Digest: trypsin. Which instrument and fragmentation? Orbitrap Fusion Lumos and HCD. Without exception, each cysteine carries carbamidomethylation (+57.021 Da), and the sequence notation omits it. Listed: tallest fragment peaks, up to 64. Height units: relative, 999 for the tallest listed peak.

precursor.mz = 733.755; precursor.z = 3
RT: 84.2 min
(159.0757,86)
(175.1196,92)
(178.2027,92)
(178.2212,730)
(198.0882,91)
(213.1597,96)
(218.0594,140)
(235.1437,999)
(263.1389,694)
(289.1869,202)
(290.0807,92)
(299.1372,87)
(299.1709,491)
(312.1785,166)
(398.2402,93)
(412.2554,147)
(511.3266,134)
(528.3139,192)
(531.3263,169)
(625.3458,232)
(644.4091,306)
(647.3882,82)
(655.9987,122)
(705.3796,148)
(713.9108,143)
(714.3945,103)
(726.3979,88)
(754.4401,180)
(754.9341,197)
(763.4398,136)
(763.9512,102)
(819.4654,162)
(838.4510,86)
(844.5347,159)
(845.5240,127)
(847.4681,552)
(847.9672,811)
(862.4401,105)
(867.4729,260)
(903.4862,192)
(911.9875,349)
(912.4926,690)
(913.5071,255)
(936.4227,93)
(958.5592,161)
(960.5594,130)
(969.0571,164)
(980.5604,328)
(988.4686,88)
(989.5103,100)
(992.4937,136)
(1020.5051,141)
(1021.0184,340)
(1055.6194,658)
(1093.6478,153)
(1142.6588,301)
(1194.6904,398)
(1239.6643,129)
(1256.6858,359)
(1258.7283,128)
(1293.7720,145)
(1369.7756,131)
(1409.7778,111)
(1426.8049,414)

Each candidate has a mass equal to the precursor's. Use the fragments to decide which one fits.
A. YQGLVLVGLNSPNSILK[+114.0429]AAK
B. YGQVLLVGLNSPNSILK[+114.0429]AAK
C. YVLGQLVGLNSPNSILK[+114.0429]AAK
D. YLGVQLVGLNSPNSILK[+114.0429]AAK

C = YVLGQLVGLNSPNSILK[+114.0429]AAK. The counts of b and y ions that match are 13 for A, 13 for B, 15 for C and 13 for D.

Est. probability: 0.98
Interpreted peaks:
- 213.1597: internal-VL
- 235.1437: a2
- 263.1389: b2
- 289.1869: y3
- 299.1372: internal-NSP
- 299.1709: internal-LGQ
- 398.2402: internal-VLGQ
- 412.2554: internal-LGQL
- 528.3139: y9++
- 531.3263: y4
- 644.4091: y5
- 705.3796: y13-NH3++
- 713.9108: y13++
- 754.4401: y14-H2O++
- 754.9341: y14-NH3++
- 763.4398: y14++
- 844.5347: y7
- 958.5592: y8
- 960.5594: y18-NH3++
- 969.0571: y18++
- 1055.6194: y9
- 1142.6588: y10
- 1239.6643: y11-NH3
- 1256.6858: y11
- 1369.7756: y12
- 1409.7778: y13-NH3
- 1426.8049: y13